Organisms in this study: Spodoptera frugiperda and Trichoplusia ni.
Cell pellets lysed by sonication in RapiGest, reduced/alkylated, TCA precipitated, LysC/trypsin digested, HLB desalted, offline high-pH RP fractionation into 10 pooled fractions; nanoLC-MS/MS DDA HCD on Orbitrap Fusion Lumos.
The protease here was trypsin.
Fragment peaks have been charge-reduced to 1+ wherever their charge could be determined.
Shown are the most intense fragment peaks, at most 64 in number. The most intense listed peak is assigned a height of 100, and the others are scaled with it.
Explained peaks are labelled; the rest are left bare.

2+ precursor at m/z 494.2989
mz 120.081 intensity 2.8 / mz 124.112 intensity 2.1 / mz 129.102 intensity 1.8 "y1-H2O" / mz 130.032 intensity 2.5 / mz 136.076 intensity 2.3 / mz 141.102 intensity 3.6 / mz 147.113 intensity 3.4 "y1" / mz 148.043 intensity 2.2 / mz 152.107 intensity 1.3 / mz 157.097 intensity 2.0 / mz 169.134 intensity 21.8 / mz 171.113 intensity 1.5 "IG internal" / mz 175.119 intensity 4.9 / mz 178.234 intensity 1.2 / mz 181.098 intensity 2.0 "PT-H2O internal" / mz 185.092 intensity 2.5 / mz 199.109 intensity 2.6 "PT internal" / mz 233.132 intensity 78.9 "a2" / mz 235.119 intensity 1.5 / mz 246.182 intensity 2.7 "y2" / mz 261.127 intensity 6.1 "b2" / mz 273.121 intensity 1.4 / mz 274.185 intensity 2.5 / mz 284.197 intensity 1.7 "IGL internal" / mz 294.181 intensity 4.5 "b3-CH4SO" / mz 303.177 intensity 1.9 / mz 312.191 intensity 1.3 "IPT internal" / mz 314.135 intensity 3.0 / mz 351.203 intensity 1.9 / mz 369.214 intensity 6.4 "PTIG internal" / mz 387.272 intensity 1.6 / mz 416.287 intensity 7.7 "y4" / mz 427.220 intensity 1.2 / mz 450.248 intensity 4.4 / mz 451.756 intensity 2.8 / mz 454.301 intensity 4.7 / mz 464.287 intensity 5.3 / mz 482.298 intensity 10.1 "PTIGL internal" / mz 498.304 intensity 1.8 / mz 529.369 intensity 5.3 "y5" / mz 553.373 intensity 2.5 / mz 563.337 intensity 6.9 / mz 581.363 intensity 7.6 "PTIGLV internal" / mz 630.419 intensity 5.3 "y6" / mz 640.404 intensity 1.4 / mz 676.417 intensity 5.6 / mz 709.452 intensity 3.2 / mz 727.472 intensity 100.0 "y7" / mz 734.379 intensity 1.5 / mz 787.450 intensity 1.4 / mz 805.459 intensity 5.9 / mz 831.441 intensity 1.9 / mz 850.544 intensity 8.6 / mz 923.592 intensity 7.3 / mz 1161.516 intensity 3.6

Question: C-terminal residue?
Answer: The residue is lysine (K).

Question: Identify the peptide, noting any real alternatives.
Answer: M[+15.9949]IPTIGLVK [very high, 99%]